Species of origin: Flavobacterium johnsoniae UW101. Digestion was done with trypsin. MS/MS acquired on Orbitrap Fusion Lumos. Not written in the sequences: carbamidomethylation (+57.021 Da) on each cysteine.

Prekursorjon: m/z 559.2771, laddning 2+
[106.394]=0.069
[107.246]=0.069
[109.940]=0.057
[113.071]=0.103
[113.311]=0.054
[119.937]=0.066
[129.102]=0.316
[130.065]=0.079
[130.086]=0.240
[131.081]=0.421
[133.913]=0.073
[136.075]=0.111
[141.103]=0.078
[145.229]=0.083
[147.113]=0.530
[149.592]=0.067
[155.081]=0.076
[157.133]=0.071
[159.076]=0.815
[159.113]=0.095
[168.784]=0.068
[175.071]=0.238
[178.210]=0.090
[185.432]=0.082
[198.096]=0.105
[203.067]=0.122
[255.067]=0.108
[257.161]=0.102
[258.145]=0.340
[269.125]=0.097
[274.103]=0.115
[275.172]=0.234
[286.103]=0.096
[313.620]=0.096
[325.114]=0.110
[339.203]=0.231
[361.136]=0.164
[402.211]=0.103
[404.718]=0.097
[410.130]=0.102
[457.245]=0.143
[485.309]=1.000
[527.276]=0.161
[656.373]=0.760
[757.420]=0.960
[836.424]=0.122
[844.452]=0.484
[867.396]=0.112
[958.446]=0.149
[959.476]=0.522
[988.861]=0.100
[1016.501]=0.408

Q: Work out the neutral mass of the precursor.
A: 1116.540 Da = 2 × (m/z − 1.00728).

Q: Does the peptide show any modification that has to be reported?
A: Yes, this peptide carries deamidation on N3.

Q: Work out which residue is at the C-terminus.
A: Lysine [K].

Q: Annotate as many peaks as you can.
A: 147.11 = y1; 275.17 = y2; 485.31 = y4; 656.37 = y6; 757.42 = y7; 844.45 = y8; 959.48 = y9; 1016.50 = y10; 159.08 = b2; 274.10 = b3; 361.14 = b4; 129.10 = y1-H2O; 130.09 = y1-NH3; 257.16 = y2-H2O; 258.15 = y2-NH3; 131.08 = a2; 175.07 = int. N[Deamidated]S-CO; 203.07 = int. N[Deamidated]S; 269.13 = int. GNP; 339.20 = int. PLQ

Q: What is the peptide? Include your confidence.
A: TGN[Deamidated]STGNPLQK
Probability: 0.99

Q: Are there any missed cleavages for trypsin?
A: None.

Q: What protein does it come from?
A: YD repeat-containing protein (Fjoh_3729, A5FDH8), residues 1131 to 1141 (not unique: other genes encoding it, 1).

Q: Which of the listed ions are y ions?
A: y1, y2, y4, y6, y7, y8, y9 and y10.

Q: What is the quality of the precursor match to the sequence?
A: The m/z should be 559.2778 in theory, so the error is -1.3 ppm.